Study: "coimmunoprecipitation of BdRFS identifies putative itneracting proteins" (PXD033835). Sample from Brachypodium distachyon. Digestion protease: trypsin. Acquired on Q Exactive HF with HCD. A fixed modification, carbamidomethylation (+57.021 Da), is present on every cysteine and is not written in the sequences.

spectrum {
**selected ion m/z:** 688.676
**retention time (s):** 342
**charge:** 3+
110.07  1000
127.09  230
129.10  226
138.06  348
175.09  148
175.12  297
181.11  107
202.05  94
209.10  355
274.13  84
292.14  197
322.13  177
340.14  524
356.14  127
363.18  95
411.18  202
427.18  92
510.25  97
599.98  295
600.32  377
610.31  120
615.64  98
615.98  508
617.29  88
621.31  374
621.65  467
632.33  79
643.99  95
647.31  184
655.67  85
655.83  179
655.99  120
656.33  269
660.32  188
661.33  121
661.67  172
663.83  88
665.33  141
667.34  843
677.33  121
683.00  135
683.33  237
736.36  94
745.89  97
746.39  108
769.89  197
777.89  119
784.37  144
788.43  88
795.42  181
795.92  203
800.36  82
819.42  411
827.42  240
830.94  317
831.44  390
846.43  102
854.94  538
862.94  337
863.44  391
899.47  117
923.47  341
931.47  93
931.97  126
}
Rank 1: AM[+15.9949]HAVIDRQKNHGMHFR 70% / AMHAVIDRQKNHGM[+15.9949]HFR 30%
Observed mass: 2063.006 Da
What each peak is (top candidate):
mz,ion
110.07,immonium H
175.12,y1
292.14,b3-CH4SO
356.14,b3
363.18,b4-CH4SO
427.18,b4
615.98,y15^3+
621.31,b6-H2O
647.31,y5
655.83,y10^2+
656.33,y10^2+ 13C
667.34,precursor-CH4SO^3+
683.00,precursor-NH3^3+
683.33,precursor-NH3^3+ 13C
769.89,y12^2+
784.37,y6
819.42,y13^2+
846.43,y14-NH3^2+
854.94,y14^2+
923.47,y15^2+